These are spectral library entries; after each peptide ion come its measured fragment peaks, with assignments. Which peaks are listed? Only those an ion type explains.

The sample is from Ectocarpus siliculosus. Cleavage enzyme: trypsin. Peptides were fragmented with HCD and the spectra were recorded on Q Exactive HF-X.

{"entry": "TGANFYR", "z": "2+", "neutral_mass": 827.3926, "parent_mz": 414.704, "data": [[74.061, 66, "a1"], [87.056, 9, "N immonium"], [120.081, 26, "F immonium"], [131.082, 38, "a2"], [136.076, 12, "Y immonium"], [141.066, 8, "b2-H2O"], [158.092, 9, "y1-NH3"], [159.077, 100, "b2"], [175.119, 52, "y1"], [212.104, 10, "b3-H2O"], [230.114, 9, "b3"], [321.156, 9, "y2-NH3"], [338.182, 21, "y2"], [485.250, 24, "y3"], [582.263, 8, "y4-NH3"], [599.295, 27, "y4"], [670.336, 17, "y5"], [727.354, 18, "y6"]]}
ID confidence: 0.99

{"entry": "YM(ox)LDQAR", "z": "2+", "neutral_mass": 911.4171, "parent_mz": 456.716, "data": [[84.045, 19, "Q-NH3 immonium"], [86.097, 100, "L/I immonium"], [101.071, 3, "Q immonium"], [136.076, 57, "Y immonium"], [175.120, 13, "y1"], [246.158, 3, "y2"], [247.109, 8, "b2-CH4SO"], [311.108, 7, "b2"], [343.187, 6, "y6-CH4SO++"], [357.188, 3, "y3-NH3"], [374.217, 14, "y3"], [375.184, 11, "y6++"], [424.717, 14, "parent-CH4SO++"], [489.243, 14, "y4"], [602.327, 39, "y5"], [685.361, 8, "y6-CH4SO"], [749.370, 17, "y6"]]}
ID confidence: 0.99

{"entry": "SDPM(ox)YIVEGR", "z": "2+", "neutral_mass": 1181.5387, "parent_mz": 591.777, "data": [[84.045, 10, "E-H2O immonium"], [86.097, 100, "L/I immonium"], [102.055, 12, "E immonium"], [136.076, 42, "Y immonium"], [158.093, 4, "y1-NH3"], [175.072, 6, "a2"], [175.119, 26, "y1"], [203.066, 6, "b2"], [232.140, 15, "y2"], [361.184, 7, "y3"], [408.156, 7, "internal-PM(ox)Y"], [458.748, 15, "y8-CH4SO++"], [460.251, 15, "y4"], [490.747, 77, "y8++"], [521.246, 4, "internal-PM(ox)YI"], [573.337, 19, "y5"], [736.399, 35, "y6"], [749.359, 6, "internal-PM(ox)YIVE"], [819.441, 6, "y7-CH4SO"], [883.440, 7, "y7"]]}
ID confidence: 0.99

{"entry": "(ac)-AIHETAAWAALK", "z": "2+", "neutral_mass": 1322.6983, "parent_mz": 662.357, "data": [[102.055, 13, "E immonium"], [110.072, 87, "H immonium"], [129.103, 100, "y1-H2O"], [130.087, 31, "y1-NH3"], [147.113, 81, "y1"], [159.092, 15, "W immonium"], [260.197, 41, "y2"], [331.235, 24, "y3"], [364.198, 43, "b3"], [402.273, 17, "y4"], [461.726, 15, "b8++"], [493.238, 27, "b4"], [549.291, 74, "y10++"], [594.287, 12, "b5"], [665.327, 9, "b6"], [736.366, 35, "b7"], [831.470, 32, "y8"], [922.444, 13, "b8"], [960.516, 40, "y9"], [993.476, 15, "b9"], [1064.515, 27, "b10"]]}
ID confidence: 0.99

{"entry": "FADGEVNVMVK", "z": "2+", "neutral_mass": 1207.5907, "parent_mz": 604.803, "data": [[84.045, 5, "E-H2O immonium"], [84.082, 9, "K-NH3 immonium"], [102.056, 9, "E immonium"], [104.053, 2, "M immonium"], [120.081, 100, "F immonium"], [129.103, 22, "y1-H2O"], [130.087, 6, "y1-NH3"], [147.113, 14, "y1"], [191.118, 47, "a2"], [219.113, 20, "b2"], [246.181, 4, "y2"], [302.098, 3, "internal-DGE"], [313.189, 2, "internal-VNV"], [334.141, 5, "b3"], [345.159, 2, "internal-NVM"], [377.222, 7, "y3"], [444.228, 2, "internal-VNVM"], [476.297, 2, "y4"], [590.336, 6, "y5"], [689.404, 6, "y6"], [818.441, 2, "y7"], [875.470, 6, "y8"], [990.494, 14, "y9"], [1061.528, 5, "y10"]]}
ID confidence: 0.99